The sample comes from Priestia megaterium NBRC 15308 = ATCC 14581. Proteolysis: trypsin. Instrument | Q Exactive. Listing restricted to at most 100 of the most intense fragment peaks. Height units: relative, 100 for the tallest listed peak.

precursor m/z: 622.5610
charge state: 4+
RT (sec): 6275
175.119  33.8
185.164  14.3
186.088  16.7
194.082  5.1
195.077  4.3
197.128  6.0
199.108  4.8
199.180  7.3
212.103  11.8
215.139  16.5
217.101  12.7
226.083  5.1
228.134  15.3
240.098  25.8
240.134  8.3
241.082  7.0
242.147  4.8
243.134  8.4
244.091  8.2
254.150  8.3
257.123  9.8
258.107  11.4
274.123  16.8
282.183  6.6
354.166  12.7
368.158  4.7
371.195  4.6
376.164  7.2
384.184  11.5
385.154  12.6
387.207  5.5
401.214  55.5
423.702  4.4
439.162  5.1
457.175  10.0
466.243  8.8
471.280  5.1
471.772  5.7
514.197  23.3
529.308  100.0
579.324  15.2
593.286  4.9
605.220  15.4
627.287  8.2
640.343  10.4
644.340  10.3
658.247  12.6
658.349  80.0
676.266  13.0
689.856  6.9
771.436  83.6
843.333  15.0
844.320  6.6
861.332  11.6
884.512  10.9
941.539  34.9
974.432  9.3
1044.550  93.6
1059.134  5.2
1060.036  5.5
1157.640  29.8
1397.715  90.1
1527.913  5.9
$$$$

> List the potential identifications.
MTNEEAGQLVQELCGLIEKPER (0.99)

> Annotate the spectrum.
175.119,y(1)
401.214,y(3)
529.308,y(4)
658.349,y(5)
771.436,y(6)
884.512,y(7)
941.539,y(8)
471.280,y(8)++
1044.550,y(9)
1157.640,y(10)
579.324,y(10)++
605.220,b(5)
676.266,b(6)
861.332,b(8)
974.432,b(9)
384.184,y(3)-NH3
640.343,y(5)-H2O
1397.715,y(12)-NH3
658.247,b(6)-H2O
843.333,b(8)-H2O
844.320,b(8)-NH3
186.088,int(GQ)
215.139,int(EL-CO)
217.101,int(LC)
226.083,int(NE-H2O)
228.134,int(VQ)
240.098,int(QE-H2O)
242.147,int(QL)
243.134,int(EL)
244.091,int(NE)
257.123,int(AGQ)
258.107,int(QE)
274.123,int(LCG)
371.195,int(QEL)
387.207,int(LCGL)

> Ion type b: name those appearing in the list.
b5, b6, b8 and b9.

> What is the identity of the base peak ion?
Assignment for m/z 529.308: y(4), i.e. the last 4 residues (KPER), charge 1+.

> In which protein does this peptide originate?
Pur operon repressor PurR (purR, A0A0B6AFF7), residues 75 to 96.

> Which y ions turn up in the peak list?
y1, y3, y4, y5, y6, y7, y8, y9 and y10.